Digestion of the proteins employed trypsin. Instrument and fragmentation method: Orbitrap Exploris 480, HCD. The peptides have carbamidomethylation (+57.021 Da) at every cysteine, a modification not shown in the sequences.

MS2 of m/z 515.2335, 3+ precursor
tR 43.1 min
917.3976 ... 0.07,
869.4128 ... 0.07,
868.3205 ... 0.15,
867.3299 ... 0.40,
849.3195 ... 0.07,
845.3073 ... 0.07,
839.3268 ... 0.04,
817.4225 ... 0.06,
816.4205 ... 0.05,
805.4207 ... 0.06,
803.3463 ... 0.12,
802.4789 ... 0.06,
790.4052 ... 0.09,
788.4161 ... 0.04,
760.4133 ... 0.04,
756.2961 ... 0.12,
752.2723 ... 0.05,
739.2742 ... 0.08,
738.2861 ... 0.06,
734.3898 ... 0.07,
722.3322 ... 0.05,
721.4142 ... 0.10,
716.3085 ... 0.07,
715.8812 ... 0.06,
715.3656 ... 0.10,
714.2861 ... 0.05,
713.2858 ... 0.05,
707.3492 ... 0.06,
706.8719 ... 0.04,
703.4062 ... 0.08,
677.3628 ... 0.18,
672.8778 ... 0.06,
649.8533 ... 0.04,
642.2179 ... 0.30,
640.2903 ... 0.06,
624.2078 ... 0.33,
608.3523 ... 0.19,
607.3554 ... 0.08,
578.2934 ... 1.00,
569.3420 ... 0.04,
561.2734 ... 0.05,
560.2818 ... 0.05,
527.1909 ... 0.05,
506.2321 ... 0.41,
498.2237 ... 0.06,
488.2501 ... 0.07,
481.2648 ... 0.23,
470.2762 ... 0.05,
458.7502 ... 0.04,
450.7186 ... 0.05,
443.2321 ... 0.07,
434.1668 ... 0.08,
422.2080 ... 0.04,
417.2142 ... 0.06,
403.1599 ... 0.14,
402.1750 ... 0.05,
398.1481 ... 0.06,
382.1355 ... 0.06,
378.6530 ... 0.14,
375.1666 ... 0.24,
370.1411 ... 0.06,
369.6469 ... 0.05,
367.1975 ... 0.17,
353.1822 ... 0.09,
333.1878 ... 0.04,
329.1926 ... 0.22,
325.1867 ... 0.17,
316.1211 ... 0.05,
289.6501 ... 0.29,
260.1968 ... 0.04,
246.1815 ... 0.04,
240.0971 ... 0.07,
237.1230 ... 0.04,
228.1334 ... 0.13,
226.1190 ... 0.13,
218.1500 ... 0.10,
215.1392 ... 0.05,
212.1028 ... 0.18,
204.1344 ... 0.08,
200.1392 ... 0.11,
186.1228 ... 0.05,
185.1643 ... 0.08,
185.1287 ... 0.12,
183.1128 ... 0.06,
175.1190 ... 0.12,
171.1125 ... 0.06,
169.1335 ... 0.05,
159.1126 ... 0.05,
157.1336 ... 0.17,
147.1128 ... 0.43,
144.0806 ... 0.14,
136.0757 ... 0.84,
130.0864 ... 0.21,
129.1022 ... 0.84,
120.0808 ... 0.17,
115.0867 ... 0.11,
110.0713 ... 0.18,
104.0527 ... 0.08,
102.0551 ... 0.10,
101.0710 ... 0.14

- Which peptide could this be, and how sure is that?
  1) EMHEDPQVPNYGK: almost certain, 99%

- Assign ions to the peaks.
  101.07,immonium Q
102.06,a1
104.05,immonium M
110.07,immonium H
129.10,y1-H2O
130.09,y1-NH3
136.08,immonium Y
147.11,y1
186.12,y2-H2O
200.14,int(QV-CO)
204.13,y2
212.10,int(PN)
226.12,int(PQ)
228.13,int(QV)
289.65,y5 2+
325.19,int(PQV)
367.20,y3
370.14,b6 2+
375.17,int(PNY)
382.14,int(HED)
398.15,b3
434.17,b7 2+
527.19,b4
578.29,y5
624.21,b5-H2O
642.22,b5
677.36,y6
739.27,b6
805.42,y7
849.32,b7-H2O
867.33,b7